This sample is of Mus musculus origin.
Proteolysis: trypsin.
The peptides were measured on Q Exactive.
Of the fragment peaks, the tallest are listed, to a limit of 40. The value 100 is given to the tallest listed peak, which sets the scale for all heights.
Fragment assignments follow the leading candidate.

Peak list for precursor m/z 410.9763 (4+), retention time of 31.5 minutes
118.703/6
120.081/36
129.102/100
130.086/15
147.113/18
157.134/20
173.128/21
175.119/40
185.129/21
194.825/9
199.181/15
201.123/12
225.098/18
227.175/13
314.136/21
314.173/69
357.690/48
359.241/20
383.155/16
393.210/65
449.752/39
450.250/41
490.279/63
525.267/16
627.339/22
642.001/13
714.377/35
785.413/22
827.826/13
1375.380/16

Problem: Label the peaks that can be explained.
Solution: y1 at 175.12, y3 at 359.24, y4 at 490.28, y5 at 627.34, y5²⁺ at 314.17, y6 at 714.38, y6²⁺ at 357.69, y7 at 785.41, y7²⁺ at 393.21, y8²⁺ at 449.75, b5-H2O at 525.27, internal LA-CO at 157.13, internal SL-CO at 173.13, internal LA at 185.13, internal LL-CO at 199.18, internal SL at 201.12, internal SH at 225.10, internal LL at 227.18, internal TPD at 314.14, y8²⁺ iso1 at 450.25

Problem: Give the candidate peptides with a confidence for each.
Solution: KTPDTSLLASHMLAR (firm)

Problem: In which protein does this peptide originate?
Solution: Prostaglandin F2 receptor negative regulator (Ptgfrn, Q9WV91), residues 319 to 333.

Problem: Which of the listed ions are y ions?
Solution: y1, y3, y4, y5, y6, y7 and y8.

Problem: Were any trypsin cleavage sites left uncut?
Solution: Total missed: 1 (after K1).